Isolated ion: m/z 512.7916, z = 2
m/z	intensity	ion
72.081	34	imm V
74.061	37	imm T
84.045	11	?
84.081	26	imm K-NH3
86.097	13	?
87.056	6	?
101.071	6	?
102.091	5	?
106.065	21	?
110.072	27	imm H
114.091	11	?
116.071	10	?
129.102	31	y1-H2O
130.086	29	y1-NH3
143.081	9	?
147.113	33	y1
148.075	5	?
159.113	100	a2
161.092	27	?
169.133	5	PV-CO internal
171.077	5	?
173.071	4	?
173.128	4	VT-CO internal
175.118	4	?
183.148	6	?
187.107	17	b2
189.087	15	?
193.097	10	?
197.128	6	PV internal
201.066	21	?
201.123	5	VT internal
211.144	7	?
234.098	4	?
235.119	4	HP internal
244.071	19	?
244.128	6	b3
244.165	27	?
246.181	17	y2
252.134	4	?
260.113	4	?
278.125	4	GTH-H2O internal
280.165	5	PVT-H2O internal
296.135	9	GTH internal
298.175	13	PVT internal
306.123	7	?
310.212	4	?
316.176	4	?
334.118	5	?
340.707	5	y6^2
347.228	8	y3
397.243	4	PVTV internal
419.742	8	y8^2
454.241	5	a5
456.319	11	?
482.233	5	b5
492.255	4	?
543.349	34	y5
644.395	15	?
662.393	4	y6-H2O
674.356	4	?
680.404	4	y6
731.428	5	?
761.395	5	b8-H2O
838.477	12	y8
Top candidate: SVGTHPVTVK (prob. 99%)
PTMs: none; Chemical formula: C45H77N13O14; Calculated monoisotopic mass: 1023.5713 Da; Share of listed intensity explained: 62%; Cleavages seen: 7 of 9; Source protein: Large ribosomal subunit protein bL9 (rplI, A0R7F6); Protein's organism: Mycolicibacterium smegmatis; Measured neutral mass: 1023.569 Da

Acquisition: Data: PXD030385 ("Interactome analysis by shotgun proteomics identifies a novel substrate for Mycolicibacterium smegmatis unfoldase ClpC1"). The sample comes from Mycolicibacterium smegmatis MC2 155. Recorded for this sample: strain: MC2155; treatment: anti-FLAG co-immunoprecipitation. For digestion, trypsin was used. The measurements were made on Q Exactive.